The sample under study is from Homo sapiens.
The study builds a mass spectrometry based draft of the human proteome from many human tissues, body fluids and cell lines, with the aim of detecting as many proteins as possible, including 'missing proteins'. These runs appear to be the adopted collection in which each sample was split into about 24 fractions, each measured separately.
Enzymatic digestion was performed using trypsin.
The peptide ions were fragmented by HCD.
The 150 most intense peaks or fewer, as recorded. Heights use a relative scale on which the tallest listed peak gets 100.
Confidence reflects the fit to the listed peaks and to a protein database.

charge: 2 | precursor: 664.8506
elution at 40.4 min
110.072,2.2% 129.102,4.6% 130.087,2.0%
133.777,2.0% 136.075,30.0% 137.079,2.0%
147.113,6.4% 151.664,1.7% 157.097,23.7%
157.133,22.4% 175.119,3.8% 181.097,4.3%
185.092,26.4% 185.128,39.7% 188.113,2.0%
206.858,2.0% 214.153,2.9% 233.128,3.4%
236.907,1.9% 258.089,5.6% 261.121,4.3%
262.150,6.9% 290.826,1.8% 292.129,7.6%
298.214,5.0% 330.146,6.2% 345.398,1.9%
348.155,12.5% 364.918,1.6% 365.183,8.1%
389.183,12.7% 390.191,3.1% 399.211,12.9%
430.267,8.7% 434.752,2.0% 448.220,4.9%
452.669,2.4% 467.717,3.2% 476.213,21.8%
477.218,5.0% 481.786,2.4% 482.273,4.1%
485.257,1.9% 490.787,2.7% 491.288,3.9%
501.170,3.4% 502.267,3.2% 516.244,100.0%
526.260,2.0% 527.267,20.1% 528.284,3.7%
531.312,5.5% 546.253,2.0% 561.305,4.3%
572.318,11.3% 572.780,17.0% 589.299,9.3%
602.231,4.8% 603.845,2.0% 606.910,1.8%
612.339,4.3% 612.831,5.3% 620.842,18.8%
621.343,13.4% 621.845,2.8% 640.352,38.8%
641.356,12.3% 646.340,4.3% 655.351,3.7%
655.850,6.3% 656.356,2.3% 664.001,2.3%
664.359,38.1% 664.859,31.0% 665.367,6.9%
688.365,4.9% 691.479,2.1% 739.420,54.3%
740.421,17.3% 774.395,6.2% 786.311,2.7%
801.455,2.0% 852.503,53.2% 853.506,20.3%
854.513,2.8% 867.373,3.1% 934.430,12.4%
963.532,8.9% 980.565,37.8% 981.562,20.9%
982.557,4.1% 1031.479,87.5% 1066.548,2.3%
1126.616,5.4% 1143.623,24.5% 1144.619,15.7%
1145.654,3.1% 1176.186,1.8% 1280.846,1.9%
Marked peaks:
175.119,y1
262.150,y2
399.211,y3
527.267,y4
640.352,y5
739.420,y6
852.503,y7
980.565,y8
490.787,y8(2+)
1143.623,y9
572.318,y9(2+)
620.842,y10(2+)
185.092,b2
348.155,b3
476.213,b4
589.299,b5
688.365,b6
801.455,b7
963.532,y8-NH3
482.273,y8-NH3(2+)
330.146,b3-H2O
157.097,a2
448.220,a4
561.305,a5
655.351,precursor-H2O(2+)
655.850,precursor-NH3(2+)
664.359,precursor(2+)
233.128,int. PY-CO
261.121,int. PY
292.129,int. YQ
389.183,int. PYQ
502.267,int. PYQL
110.072,imm. H
136.075,imm. Y
137.079,imm. Y M+1
477.218,b4 M+1
491.288,y8(2+) M+1
621.343,y10(2+) M+1
621.845,y10(2+) M+2
641.356,y5 M+1
656.356,precursor-NH3(2+) M+1
664.859,precursor(2+) M+1
665.367,precursor(2+) M+2
740.421,y6 M+1
853.506,y7 M+1
854.513,y7 M+2
981.562,y8 M+1
982.557,y8 M+2
1144.619,y9 M+1
Likeliest peptide: SPYQLVLQHSR via the M+1 peak, very likely, 90%
Modifications: none
Chemical formula: C59H94N18O17
Cleavages seen: 10 of 10
Protein match: Transforming growth factor-beta-induced protein ig-h3 (TGFBI, Q15582)
Protein positions: 28-38
Protein's organism: Homo sapiens
Observed mass: 1327.687 Da (M+1 peak)
Residues the ladder does not order: none